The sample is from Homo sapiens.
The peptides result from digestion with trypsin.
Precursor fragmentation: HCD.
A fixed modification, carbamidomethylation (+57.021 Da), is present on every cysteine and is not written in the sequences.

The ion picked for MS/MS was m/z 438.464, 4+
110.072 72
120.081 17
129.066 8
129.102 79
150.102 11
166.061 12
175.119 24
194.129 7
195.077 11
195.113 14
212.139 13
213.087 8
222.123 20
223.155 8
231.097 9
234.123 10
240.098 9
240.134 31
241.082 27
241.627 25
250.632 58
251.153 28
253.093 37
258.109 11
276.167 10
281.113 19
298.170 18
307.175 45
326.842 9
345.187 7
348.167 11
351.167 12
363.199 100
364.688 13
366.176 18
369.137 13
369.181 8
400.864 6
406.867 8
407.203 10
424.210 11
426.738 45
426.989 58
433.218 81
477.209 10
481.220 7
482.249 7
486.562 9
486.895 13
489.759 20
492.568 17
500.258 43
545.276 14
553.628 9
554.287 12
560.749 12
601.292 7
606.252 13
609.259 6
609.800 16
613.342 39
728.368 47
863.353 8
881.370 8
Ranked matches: {"(+42.01)-SKEEQELHDIHSTR": "high, 99%"}
Modified residues: acetylation on the N-terminus | Monoisotopic mass: 1749.8282 Da | Bonds covered: 9 of 13 | Protein's organism: Homo sapiens | Precursor neutral mass: 1749.827 Da | Order not fixed by the main ion series: S1-Q5
Identified fragments:
m/z 110.072: imm. H
m/z 175.119: y1
m/z 240.098: EQ-H2O internal
m/z 240.134: b2-H2O
m/z 241.627: y4-H2O++
m/z 250.632: y4++
m/z 253.093: HD internal
m/z 258.109: EQ internal
m/z 276.167: y2
m/z 298.170: y5-H2O++
m/z 307.175: y5++
m/z 326.842: y8+++
m/z 345.187: y3-H2O
m/z 363.199: y3
m/z 364.688: y6++
m/z 366.176: LHD internal
m/z 369.181: b3-H2O
m/z 424.210: y7-H2O++
m/z 433.218: y7++
m/z 482.249: y4-H2O
m/z 489.759: y8++
m/z 492.568: b12+++
m/z 500.258: y4
m/z 545.276: y9-H2O++
m/z 554.287: y9++
m/z 560.749: b9-H2O++
m/z 609.800: y10-NH3++
m/z 613.342: y5
m/z 728.368: y6